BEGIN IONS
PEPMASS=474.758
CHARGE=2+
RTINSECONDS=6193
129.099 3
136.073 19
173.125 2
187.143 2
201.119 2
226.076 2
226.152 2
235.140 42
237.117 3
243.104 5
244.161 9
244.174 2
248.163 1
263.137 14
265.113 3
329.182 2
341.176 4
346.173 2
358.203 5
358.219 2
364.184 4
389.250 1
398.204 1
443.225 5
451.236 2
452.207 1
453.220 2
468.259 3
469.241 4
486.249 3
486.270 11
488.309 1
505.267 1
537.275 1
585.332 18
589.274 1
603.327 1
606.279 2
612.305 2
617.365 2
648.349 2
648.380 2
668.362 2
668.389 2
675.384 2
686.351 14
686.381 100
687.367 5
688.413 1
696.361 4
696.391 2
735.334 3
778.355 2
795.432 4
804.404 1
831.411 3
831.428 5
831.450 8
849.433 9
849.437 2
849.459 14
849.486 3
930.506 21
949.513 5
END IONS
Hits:
#1 VYTVQNPK: almost certain, 99%
Modifications: none | Calculated monoisotopic mass: 947.5076 Da | Share of listed intensity explained: 61% | Protein's organism: Helicobacter pylori | Neutral mass: 947.501 Da
Assigned peaks: 686.38 (y6) | 235.14 (a2) | 136.07 (imm Y) | 585.33 (y5) | 263.14 (b2) | 486.27 (y4) | 244.16 (y2) | 358.20 (y3) | 443.23 (int. TVQN) | 831.43 (y7-18) | 469.24 (y4-17) | 364.18 (b3) | 341.18 (y3-17) | 329.18 (int. TVQ) | 849.44 (y7) | 346.17 (b3-18) | 226.15 (y2-18) | 668.36 (y6-18)

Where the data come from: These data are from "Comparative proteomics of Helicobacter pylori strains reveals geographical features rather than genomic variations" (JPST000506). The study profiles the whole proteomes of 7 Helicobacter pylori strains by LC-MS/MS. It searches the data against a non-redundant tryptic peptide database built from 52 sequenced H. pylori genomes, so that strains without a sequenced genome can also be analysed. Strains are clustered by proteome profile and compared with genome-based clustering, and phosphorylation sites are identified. Sample details: organism: Helicobacter pylori. Cleavage enzyme: trypsin.